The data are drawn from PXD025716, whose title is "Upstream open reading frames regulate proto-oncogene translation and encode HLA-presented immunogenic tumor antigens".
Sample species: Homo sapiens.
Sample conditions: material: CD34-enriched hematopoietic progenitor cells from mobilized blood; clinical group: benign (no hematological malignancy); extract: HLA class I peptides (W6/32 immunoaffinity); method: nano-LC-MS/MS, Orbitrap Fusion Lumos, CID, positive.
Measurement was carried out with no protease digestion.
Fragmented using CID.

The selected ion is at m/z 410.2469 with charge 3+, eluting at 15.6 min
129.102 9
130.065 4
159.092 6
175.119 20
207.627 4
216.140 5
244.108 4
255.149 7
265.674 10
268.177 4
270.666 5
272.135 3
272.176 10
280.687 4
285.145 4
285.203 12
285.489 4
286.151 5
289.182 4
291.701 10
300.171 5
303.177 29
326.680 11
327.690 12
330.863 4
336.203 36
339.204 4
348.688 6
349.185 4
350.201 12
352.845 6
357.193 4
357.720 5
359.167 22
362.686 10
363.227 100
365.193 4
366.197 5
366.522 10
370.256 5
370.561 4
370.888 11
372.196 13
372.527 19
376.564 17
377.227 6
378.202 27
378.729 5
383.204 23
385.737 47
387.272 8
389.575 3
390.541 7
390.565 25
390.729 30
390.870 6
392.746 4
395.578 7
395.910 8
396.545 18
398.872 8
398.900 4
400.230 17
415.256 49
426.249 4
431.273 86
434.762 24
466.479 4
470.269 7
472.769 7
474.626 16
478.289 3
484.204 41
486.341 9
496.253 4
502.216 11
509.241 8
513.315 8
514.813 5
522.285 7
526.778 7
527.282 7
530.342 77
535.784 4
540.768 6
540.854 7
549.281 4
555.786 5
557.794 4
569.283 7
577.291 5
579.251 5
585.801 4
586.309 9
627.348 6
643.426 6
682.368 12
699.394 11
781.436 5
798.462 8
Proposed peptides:
* KRDWLVKQR | 99%
Mods: none
Monoisotopic mass: 1227.7200 Da
Species: Homo sapiens
Peak assignments:
W immonium: 159.092
y1: 175.119
y3-17^2+: 207.627
y3^2+: 216.140
y4^2+: 265.674
b2-17: 268.177
b4-17^2+: 285.145
b2: 285.203
y2-17: 286.151
y2: 303.177
b5^2+: 350.201
b3-17: 383.204
b6-18^2+: 390.729
b3: 400.230
y6^2+: 415.256
y3: 431.273
y7^2+: 472.769
y4-17: 513.315
y4: 530.342
b4-17: 569.283
b4: 586.309
y5: 643.426
b5-17: 682.368
b5: 699.394
b6-17: 781.436
b6: 798.462